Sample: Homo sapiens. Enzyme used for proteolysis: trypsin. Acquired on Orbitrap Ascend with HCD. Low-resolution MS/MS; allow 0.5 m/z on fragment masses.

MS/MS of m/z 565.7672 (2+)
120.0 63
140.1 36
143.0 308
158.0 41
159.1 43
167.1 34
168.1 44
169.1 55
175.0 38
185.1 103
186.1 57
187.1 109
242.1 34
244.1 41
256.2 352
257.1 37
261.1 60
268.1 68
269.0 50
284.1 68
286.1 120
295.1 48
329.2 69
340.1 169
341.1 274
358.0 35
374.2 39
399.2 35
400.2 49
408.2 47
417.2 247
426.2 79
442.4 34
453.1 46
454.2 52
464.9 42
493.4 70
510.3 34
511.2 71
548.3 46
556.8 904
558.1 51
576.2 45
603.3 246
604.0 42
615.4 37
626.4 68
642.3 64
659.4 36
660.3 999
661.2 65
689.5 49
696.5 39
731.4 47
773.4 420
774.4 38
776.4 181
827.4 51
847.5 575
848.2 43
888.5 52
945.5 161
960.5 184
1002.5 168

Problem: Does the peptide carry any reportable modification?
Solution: Yes, the peptide bears a heavy SILAC label on R10.

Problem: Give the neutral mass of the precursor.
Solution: It comes to 1129.520 Da, via (m/z − 1.00728) × 2.

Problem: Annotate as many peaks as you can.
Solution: y1 +R(+10) = 185.1 | y2 +T = 286.1 | y3 +M = 417.2 | y4 +W = 603.3 | y5 +G = 660.3 | y6 +L = 773.4 | y7 +D = 888.5 | y8 +G = 945.5 | y9 +G = 1002.5 | b2 +QG = 186.1 | y1-18 = 167.1 | y3-18 = 399.2 | y3-17 = 400.2 | y5-18 = 642.3 | b2-17 = 169.1 | b4-18 = 340.1 | b4-17 = 341.1 | b5-18 = 453.1 | b5-17 = 454.2 | b6-18 = 510.3 | b6-17 = 511.2 | b8-18 = 827.4 | precursor-18^2 = 556.8 | immonium W = 159.1 | y5 isotope = 661.2 | y6 isotope = 774.4

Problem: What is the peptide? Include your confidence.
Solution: QGGDLGWMTR(+10)
Estimated confidence: 99%

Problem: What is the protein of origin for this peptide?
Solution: Peptidyl-prolyl cis-trans isomerase NIMA-interacting 4 (PIN4, Q9Y237), residues 78 to 87.

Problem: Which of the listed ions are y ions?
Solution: y1, y2, y3, y4, y5, y6, y7, y8 and y9.

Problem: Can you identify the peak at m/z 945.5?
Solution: m/z 945.5 is identified as y8, representing the last 8 residues (GDLGWMTR), charge 1+.